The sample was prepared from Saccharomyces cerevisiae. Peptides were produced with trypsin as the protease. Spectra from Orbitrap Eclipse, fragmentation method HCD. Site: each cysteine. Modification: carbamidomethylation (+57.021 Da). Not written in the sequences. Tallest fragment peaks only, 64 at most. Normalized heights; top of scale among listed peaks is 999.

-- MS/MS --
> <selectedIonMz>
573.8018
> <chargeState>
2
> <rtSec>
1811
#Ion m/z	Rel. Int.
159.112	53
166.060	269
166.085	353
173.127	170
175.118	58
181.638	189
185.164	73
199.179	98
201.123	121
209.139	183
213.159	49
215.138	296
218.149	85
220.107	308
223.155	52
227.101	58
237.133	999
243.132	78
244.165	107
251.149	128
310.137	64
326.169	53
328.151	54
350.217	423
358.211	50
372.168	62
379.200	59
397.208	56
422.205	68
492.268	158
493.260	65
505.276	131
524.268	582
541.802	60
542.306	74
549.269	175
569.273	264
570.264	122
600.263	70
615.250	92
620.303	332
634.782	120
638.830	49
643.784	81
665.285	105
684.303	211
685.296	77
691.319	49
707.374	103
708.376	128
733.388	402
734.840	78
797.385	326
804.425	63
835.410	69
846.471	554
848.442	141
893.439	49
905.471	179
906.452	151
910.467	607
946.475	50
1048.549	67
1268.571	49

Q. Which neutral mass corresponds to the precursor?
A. Take the m/z, subtract 1.00728, multiply what remains by 2, and you get 1145.589 Da.

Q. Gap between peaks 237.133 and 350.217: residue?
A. Gap 113.084: leucine or isoleucine (L/I), residue mass 113.084.

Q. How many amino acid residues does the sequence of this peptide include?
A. The peptide has 10 residues.

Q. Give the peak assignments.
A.
| m/z | ion |
|---|---|
| 218.149 | y2 +AK |
| 422.205 | y4 +GM[+15.9949] |
| 569.273 | y5 +F |
| 684.303 | y6 +D |
| 797.385 | y7 +I |
| 910.467 | y8 +L |
| 524.268 | y9++ +H |
| 237.133 | b2 +VH |
| 350.217 | b3 +L |
| 201.123 | y2-NH3 |
| 505.276 | y5-CH4SO |
| 620.303 | y6-CH4SO |
| 733.388 | y7-CH4SO |
| 846.471 | y8-CH4SO |
| 893.439 | y8-NH3 |
| 492.268 | y9-CH4SO++ |
| 209.139 | a2 |
| 541.802 | precursor-CH4SO++ |
| 542.306 | precursor-CH4SO++ M+1 |

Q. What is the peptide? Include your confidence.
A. VHLIDFGM[+15.9949]AK (confidence 99%)

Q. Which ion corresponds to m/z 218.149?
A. You are looking at y2 at m/z 218.149, which corresponds to the last 2 residues (AK), charge 1+.

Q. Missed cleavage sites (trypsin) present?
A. Zero.

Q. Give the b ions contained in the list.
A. b2 and b3.

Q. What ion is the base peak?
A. m/z: 237.133 | Ion: b2 | Description: the first 2 residues (VH), charge 1+